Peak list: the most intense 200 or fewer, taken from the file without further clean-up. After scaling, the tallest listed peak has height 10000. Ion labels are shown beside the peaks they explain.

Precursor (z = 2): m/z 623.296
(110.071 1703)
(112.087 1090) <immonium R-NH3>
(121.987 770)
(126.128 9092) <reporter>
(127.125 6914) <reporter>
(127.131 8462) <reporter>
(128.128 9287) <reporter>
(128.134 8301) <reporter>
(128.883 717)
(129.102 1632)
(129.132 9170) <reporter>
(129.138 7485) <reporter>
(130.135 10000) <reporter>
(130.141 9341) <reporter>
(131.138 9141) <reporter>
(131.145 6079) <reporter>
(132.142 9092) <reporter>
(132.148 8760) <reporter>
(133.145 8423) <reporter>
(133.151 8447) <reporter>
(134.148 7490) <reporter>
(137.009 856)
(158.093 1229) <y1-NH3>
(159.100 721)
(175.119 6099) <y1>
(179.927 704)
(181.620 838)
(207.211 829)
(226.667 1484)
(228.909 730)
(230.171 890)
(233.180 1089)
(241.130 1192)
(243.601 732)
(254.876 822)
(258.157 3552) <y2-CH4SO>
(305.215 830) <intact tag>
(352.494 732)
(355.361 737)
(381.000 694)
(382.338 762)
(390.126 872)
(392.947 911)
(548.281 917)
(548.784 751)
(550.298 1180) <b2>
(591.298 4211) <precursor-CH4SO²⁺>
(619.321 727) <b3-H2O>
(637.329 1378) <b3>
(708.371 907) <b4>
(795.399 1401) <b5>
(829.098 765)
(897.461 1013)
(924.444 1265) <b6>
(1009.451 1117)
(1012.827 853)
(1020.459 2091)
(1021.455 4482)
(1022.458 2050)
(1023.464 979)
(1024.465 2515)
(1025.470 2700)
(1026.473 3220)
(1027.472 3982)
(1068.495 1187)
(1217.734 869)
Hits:
* (tmtpro)-NMSASEM(ox)R - high
Formula: C42[13C]7H85N13[15N]2O18S2 | Explained intensity: 76% | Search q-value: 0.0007 | Taxon: Homo sapiens | Measured neutral mass: 1244.577 Da

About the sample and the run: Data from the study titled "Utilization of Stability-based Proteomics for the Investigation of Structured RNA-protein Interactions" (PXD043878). The sample was sourced from Homo sapiens. Recorded for this sample: strain: LNCaP; material: nuclear lysate. The enzyme used for digestion was trypsin. Instrument and fragmentation method: Orbitrap Exploris 480, HCD.